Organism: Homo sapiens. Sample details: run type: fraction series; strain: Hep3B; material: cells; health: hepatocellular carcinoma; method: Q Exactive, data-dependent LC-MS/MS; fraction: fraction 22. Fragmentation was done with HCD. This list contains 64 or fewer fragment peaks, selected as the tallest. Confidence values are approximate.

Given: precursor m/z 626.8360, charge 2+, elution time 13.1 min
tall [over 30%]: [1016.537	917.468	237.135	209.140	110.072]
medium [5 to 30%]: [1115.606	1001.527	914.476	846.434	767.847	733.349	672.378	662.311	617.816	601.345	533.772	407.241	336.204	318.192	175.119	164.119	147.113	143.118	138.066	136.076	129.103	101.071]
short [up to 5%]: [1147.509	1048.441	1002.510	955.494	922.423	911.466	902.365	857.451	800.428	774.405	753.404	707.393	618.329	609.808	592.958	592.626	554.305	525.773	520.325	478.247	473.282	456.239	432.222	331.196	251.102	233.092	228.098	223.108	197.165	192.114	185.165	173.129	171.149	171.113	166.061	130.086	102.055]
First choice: HVVALATEQER
Conf.: confident, 99%
Mods: none
Molecular formula: C53H89N17O18
Calculated mass: 1251.6571 Da
Matched intensity: 70%
Source protein: Autophagy-related protein 101 (ATG101, Q9BSB4)
Taxon: Homo sapiens
Neutral mass: 1251.657 Da
What each peak is: 175.119 -> y1 +R | 432.222 -> y3 +QE | 662.311 -> y5 +TE | 733.349 -> y6 +A | 846.434 -> y7 +L | 917.468 -> y8 +A | 1016.537 -> y9 +V | 1115.606 -> y10 +V | 237.135 -> b2 +HV | 336.204 -> b3 +V | 407.241 -> b4 +A | 520.325 -> b5 +L | 318.192 -> b3-H2O | 209.140 -> a2 | 618.329 -> prec-NH3++ | 143.118 -> int VA-CO | 171.113 -> int VA | 101.071 -> Q immonium | 102.055 -> E immonium | 110.072 -> H immonium